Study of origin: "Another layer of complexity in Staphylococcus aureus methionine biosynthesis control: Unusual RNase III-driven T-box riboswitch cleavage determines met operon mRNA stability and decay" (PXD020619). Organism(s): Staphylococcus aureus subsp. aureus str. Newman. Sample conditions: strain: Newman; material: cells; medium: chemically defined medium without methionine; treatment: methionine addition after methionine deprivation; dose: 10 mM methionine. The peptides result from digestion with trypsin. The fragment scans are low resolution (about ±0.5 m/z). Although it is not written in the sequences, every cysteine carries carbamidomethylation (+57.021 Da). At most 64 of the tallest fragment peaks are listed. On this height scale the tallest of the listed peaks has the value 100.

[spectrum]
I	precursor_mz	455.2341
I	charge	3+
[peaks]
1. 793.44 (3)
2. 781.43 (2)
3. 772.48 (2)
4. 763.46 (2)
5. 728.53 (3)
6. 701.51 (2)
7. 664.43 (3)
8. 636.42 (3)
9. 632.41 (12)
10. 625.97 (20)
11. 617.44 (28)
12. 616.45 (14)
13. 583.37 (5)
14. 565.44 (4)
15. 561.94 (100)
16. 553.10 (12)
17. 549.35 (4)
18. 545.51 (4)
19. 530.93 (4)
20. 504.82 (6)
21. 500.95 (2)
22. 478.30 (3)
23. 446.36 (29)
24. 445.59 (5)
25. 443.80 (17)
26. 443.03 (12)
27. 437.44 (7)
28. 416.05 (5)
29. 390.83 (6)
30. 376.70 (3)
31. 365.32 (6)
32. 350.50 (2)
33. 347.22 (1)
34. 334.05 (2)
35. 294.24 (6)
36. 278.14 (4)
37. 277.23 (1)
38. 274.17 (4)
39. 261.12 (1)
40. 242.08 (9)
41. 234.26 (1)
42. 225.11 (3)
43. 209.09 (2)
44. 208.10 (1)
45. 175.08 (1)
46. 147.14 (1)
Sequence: LQNSKEDALMSK - near certain
Calculated monoisotopic mass: 1362.6813 Da | Precursor error: -0.6 ppm | Intensity explained: 47% | Cleavages seen: 8 of 11 | Protein match: DNA polymerase I (polA, A0A0H3K8Y7) | Location: 230-241 | Residues whose order the peaks leave open: S4-K5, M10-K12
Ion assignments:
365.32	y3
478.30	y4
549.35	y5
664.43	y6
793.44	y7
504.82	y9 2+
561.94	y10 2+
625.97	y11 2+
242.08	b2
443.80	b8 2+
225.11	b2-NH3